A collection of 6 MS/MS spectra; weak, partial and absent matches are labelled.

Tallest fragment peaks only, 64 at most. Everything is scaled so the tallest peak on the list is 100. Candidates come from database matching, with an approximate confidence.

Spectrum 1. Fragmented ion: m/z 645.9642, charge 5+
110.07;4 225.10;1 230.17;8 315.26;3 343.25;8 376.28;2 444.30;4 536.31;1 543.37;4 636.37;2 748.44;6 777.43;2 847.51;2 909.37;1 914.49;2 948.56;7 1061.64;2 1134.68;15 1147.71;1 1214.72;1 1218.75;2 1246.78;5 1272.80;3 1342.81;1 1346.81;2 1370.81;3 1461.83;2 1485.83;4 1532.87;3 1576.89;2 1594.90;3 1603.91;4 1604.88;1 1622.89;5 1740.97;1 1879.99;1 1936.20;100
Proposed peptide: (tmt)-EAEK(tmt)LGQGVN(deam)HAADQAGK(tmt)EVEK(tmt) (firm)
Precursor mass error: +1.0 ppm; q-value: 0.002; From protein: Suprabasin (SBSN, Q6UWP8); Stretches of unproven order: E1-Q7, G17-E21
Marked peaks:
110.07;4 [H immonium] 225.10;1 [?] 230.17;8 [tag ion] 315.26;3 [?] 343.25;8 [?] 376.28;2 [y1] 444.30;4 [?] 536.31;1 [?] 543.37;4 [?] 636.37;2 [b8++] 748.44;6 [?] 777.43;2 [?] 847.51;2 [?] 909.37;1 [?] 914.49;2 [?] 948.56;7 [?] 1061.64;2 [?] 1134.68;15 [?] 1147.71;1 [y6] 1214.72;1 [b7] 1218.75;2 [y7] 1246.78;5 [?] 1272.80;3 [?] 1342.81;1 [a9] 1346.81;2 [y8] 1370.81;3 [b9] 1461.83;2 [y9] 1485.83;4 [b10] 1532.87;3 [y10] 1576.89;2 [?] 1594.90;3 [a11] 1603.91;4 [y11] 1604.88;1 [b11-H2O] 1622.89;5 [b11] 1740.97;1 [y12] 1879.99;1 [b14] 1936.20;100 [?]

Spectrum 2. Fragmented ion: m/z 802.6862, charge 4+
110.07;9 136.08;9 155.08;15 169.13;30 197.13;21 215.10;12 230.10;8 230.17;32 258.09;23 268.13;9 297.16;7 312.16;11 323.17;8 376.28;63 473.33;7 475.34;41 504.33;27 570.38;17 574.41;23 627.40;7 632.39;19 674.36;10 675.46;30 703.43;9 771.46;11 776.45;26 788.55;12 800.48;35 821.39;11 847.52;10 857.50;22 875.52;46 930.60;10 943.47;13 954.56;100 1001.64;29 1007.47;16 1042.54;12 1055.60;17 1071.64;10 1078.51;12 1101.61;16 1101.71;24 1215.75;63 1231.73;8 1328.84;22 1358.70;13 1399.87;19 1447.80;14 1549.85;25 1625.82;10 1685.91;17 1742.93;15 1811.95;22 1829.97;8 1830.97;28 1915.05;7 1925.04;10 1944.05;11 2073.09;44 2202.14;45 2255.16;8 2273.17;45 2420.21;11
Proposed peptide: (tmt)-SIEDSIK(tmt)SETHGSLEEAM(ox)LTVVK(tmt) at M+1 (good)
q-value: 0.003; Stretches of unproven order: S1-D4, S5-K7, S8-E9, T10-H11, L14-M18
Marked peaks:
110.07;9 [H immonium] 136.08;9 [?] 155.08;15 [?] 169.13;30 [?] 197.13;21 [?] 215.10;12 [?] 230.10;8 [?] 230.17;32 [tag ion] 258.09;23 [?] 268.13;9 [?] 297.16;7 [?] 312.16;11 [?] 323.17;8 [?] 376.28;63 [y1] 473.33;7 [?] 475.34;41 [y2] 504.33;27 [?] 570.38;17 [?] 574.41;23 [y3] 627.40;7 [?] 632.39;19 [?] 674.36;10 [b4] 675.46;30 [y4] 703.43;9 [?] 771.46;11 [?] 776.45;26 [?] 788.55;12 [y5] 800.48;35 [?] 821.39;11 [?] 847.52;10 [?] 857.50;22 [?] 875.52;46 [?] 930.60;10 [?] 943.47;13 [?] 954.56;100 [?] 1001.64;29 [?] 1007.47;16 [?] 1042.54;12 [?] 1055.60;17 [?] 1071.64;10 [?] 1078.51;12 [?] 1101.61;16 [?] 1101.71;24 [?] 1215.75;63 [?] 1231.73;8 [b7] 1328.84;22 [?] 1358.70;13 [?] 1399.87;19 [?] 1447.80;14 [b9] 1549.85;25 [?] 1625.82;10 [?] 1685.91;17 [b11] 1742.93;15 [b12] 1811.95;22 [b13-H2O] 1829.97;8 [b13] 1830.97;28 [b13 M+1] 1915.05;7 [?] 1925.04;10 [b14-H2O] 1944.05;11 [?] 2073.09;44 [?] 2202.14;45 [?] 2255.16;8 [b17-NH3] 2273.17;45 [?] 2420.21;11 [?]

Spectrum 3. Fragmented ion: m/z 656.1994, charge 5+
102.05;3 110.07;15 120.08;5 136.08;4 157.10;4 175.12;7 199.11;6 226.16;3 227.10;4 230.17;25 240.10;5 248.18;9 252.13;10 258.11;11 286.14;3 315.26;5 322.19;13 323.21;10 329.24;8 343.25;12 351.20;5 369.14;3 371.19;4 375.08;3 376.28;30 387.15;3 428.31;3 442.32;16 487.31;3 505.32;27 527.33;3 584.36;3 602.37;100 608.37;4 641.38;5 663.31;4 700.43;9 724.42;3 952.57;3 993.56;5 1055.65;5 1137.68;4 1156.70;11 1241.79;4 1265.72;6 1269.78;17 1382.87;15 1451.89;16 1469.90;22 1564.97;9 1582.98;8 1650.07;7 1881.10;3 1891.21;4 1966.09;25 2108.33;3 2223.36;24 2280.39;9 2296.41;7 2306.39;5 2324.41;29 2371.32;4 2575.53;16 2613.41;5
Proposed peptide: (tmt)-LPEK(tmt)ETLLSLPAK(tmt)DTPPGVPEK(tmt) at M+1 (firm)
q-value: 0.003; From protein: Uncharacterized protein C6orf132 (C6orf132, Q5T0Z8); Stretches of unproven order: P2-E5, P11-K13, P16-G18
Marked peaks:
102.05;3 [E immonium] 110.07;15 [?] 120.08;5 [?] 136.08;4 [?] 157.10;4 [int GV] 175.12;7 [?] 199.11;6 [int TP] 226.16;3 [?] 227.10;4 [int PE] 230.17;25 [tag ion] 240.10;5 [?] 248.18;9 [?] 252.13;10 [int PPG] 258.11;11 [?] 286.14;3 [?] 315.26;5 [a1] 322.19;13 [?] 323.21;10 [?] 329.24;8 [?] 343.25;12 [b1] 351.20;5 [int PPGV] 369.14;3 [?] 371.19;4 [?] 375.08;3 [?] 376.28;30 [y1] 387.15;3 [?] 428.31;3 [?] 442.32;16 [?] 487.31;3 [y2-H2O] 505.32;27 [y2] 527.33;3 [?] 584.36;3 [y3-H2O] 602.37;100 [y3] 608.37;4 [?] 641.38;5 [int PAK(tmt)D] 663.31;4 [?] 700.43;9 [?] 724.42;3 [?] 952.57;3 [y7] 993.56;5 [?] 1055.65;5 [b5] 1137.68;4 [?] 1156.70;11 [b6] 1241.79;4 [a7] 1265.72;6 [?] 1269.78;17 [b7] 1382.87;15 [b8] 1451.89;16 [b9-H2O] 1469.90;22 [b9] 1564.97;9 [b10-H2O] 1582.98;8 [b10] 1650.07;7 [?] 1881.10;3 [?] 1891.21;4 [?] 1966.09;25 [?] 2108.33;3 [b13] 2223.36;24 [b14] 2280.39;9 [?] 2296.41;7 [a15] 2306.39;5 [b15-H2O] 2324.41;29 [b15] 2371.32;4 [?] 2575.53;16 [b18] 2613.41;5 [?]

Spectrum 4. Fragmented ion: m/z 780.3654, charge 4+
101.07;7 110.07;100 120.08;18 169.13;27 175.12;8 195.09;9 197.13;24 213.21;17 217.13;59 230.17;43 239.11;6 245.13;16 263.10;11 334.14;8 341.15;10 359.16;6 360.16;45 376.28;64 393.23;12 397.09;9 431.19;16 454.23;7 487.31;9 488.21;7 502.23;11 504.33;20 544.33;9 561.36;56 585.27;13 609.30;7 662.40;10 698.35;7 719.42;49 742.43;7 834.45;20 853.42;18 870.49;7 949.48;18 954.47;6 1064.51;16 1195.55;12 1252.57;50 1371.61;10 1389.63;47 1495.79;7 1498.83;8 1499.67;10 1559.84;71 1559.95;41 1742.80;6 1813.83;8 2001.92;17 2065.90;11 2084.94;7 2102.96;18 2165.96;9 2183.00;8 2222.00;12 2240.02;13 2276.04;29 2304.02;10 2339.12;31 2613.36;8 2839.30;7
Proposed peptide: VPFDAATLHTSTAM(ox)AAQHGMDDDGTGQK(tmt) (good)
Precursor mass error: -0.3 ppm; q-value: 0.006; From protein: Gelsolin (GSN, P06396); Stretches of unproven order: V1-P2, F3-L8, H9-T10, S11-Q17
Marked peaks:
101.07;7 [Q immonium] 110.07;100 [H immonium] 120.08;18 [F immonium] 169.13;27 [a2] 175.12;8 [?] 195.09;9 [int HG] 197.13;24 [b2] 213.21;17 [?] 217.13;59 [int PF-CO] 230.17;43 [tag ion] 239.11;6 [int HT] 245.13;16 [int PF] 263.10;11 [int FD] 334.14;8 [int FDA] 341.15;10 [?] 359.16;6 [int DAAT] 360.16;45 [int PFD] 376.28;64 [y1] 393.23;12 [?] 397.09;9 [?] 431.19;16 [int PFDA] 454.23;7 [?] 487.31;9 [y2-NH3] 488.21;7 [?] 502.23;11 [int PFDAA] 504.33;20 [y2] 544.33;9 [y3-NH3] 561.36;56 [y3] 585.27;13 [?] 609.30;7 [?] 662.40;10 [y4] 698.35;7 [?] 719.42;49 [y5] 742.43;7 [?] 834.45;20 [y6] 853.42;18 [?] 870.49;7 [?] 949.48;18 [y7] 954.47;6 [?] 1064.51;16 [y8] 1195.55;12 [y9] 1252.57;50 [y10] 1371.61;10 [y11-H2O] 1389.63;47 [y11] 1495.79;7 [?] 1498.83;8 [?] 1499.67;10 [y12-H2O] 1559.84;71 [?] 1559.95;41 [?] 1742.80;6 [y15-CH4SO] 1813.83;8 [y16-CH4SO] 2001.92;17 [y18-CH4SO] 2065.90;11 [y18] 2084.94;7 [?] 2102.96;18 [y19-CH4SO] 2165.96;9 [?] 2183.00;8 [?] 2222.00;12 [?] 2240.02;13 [y20-CH4SO] 2276.04;29 [?] 2304.02;10 [y20] 2339.12;31 [?] 2613.36;8 [?] 2839.30;7 [?]

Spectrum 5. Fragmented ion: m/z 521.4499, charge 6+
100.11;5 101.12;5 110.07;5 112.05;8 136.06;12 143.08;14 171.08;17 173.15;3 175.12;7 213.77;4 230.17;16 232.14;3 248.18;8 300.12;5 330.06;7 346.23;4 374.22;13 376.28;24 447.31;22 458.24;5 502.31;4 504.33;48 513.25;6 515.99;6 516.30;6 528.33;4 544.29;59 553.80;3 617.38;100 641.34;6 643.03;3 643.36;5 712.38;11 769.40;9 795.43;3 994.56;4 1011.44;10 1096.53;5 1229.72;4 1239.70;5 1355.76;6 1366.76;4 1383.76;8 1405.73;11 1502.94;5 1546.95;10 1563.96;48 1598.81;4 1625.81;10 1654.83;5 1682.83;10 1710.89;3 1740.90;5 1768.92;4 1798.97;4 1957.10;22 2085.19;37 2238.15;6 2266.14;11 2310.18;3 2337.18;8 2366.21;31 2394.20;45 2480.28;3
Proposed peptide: (tmt)-GSP(ox)GPAGP(ox)K(tmt)GSP(ox)GEAGRP(ox)GEAGLP(ox)GAK(tmt) (fair)
Marked peaks:
100.11;5 [?] 101.12;5 [?] 110.07;5 [?] 112.05;8 [?] 136.06;12 [?] 143.08;14 [int P(ox)G-CO] 171.08;17 [int P(ox)G] 173.15;3 [?] 175.12;7 [?] 213.77;4 [?] 230.17;16 [tag ion] 232.14;3 [?] 248.18;8 [?] 300.12;5 [int P(ox)GE] 330.06;7 [?] 346.23;4 [a2] 374.22;13 [b2] 376.28;24 [y1] 447.31;22 [y2] 458.24;5 [?] 502.31;4 [int K(tmt)GS] 504.33;48 [y3] 513.25;6 [?] 515.99;6 [?] 516.30;6 [a4] 528.33;4 [int GP(ox)K(tmt)] 544.29;59 [b4] 553.80;3 [?] 617.38;100 [y4] 641.34;6 [b5] 643.03;3 [?] 643.36;5 [?] 712.38;11 [b6] 769.40;9 [b7] 795.43;3 [?] 994.56;4 [?] 1011.44;10 [?] 1096.53;5 [?] 1229.72;4 [?] 1239.70;5 [b9] 1355.76;6 [a11] 1366.76;4 [?] 1383.76;8 [b11] 1405.73;11 [?] 1502.94;5 [?] 1546.95;10 [?] 1563.96;48 [?] 1598.81;4 [?] 1625.81;10 [?] 1654.83;5 [?] 1682.83;10 [?] 1710.89;3 [?] 1740.90;5 [y16] 1768.92;4 [?] 1798.97;4 [?] 1957.10;22 [?] 2085.19;37 [?] 2238.15;6 [a20] 2266.14;11 [b20] 2310.18;3 [?] 2337.18;8 [b21] 2366.21;31 [a22] 2394.20;45 [b22] 2480.28;3 [?]

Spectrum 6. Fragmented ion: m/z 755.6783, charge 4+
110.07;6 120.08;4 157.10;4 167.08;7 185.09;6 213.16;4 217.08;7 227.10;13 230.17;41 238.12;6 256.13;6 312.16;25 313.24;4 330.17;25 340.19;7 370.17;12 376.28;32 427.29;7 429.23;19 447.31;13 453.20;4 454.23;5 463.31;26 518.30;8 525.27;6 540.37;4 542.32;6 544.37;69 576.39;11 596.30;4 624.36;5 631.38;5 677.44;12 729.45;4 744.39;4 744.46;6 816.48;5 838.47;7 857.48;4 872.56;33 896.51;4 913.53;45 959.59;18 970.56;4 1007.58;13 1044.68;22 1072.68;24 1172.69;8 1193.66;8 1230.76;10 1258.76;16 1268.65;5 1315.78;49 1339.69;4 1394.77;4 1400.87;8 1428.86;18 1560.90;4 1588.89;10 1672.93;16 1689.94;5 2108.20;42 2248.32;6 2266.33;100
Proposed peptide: DTIVLLC(cam)K(tmt)PEPELNAAIPSANPAK(tmt) (good)
Precursor mass error: +0.4 ppm; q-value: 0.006; From protein: Programmed cell death 6-interacting protein (PDCD6IP, Q8WUM4); Stretches of unproven order: D1-T2, L6-K8, P9-I17, A20-N21
Marked peaks:
110.07;6 [?] 120.08;4 [?] 157.10;4 [?] 167.08;7 [?] 185.09;6 [?] 213.16;4 [?] 217.08;7 [b2] 227.10;13 [?] 230.17;41 [tag ion] 238.12;6 [?] 256.13;6 [?] 312.16;25 [b3-H2O] 313.24;4 [?] 330.17;25 [b3] 340.19;7 [int PEL] 370.17;12 [int PSAN] 376.28;32 [y1] 427.29;7 [?] 429.23;19 [b4] 447.31;13 [y2] 453.20;4 [int PEPE] 454.23;5 [int PELN] 463.31;26 [?] 518.30;8 [?] 525.27;6 [int PELNA] 540.37;4 [?] 542.32;6 [b5] 544.37;69 [y3] 576.39;11 [?] 596.30;4 [int PELNAA] 624.36;5 [?] 631.38;5 [int LC(cam)K(tmt)] 677.44;12 [?] 729.45;4 [y5] 744.39;4 [int C(cam)K(tmt)PE] 744.46;6 [int LLC(cam)K(tmt)] 816.48;5 [y6] 838.47;7 [?] 857.48;4 [?] 872.56;33 [?] 896.51;4 [y7-NH3] 913.53;45 [y7] 959.59;18 [?] 970.56;4 [?] 1007.58;13 [?] 1044.68;22 [?] 1072.68;24 [?] 1172.69;8 [b8] 1193.66;8 [?] 1230.76;10 [?] 1258.76;16 [?] 1268.65;5 [?] 1315.78;49 [?] 1339.69;4 [?] 1394.77;4 [?] 1400.87;8 [?] 1428.86;18 [?] 1560.90;4 [?] 1588.89;10 [?] 1672.93;16 [?] 1689.94;5 [?] 2108.20;42 [?] 2248.32;6 [?] 2266.33;100 [?]

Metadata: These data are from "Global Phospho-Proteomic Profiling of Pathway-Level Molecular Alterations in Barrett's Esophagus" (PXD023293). This one is from Homo sapiens. Digestion enzyme: trypsin. Data were collected on Q Exactive HF-X. The peak lists were processed by MaxQuant, which moves fragments of known charge to their 1+ m/z.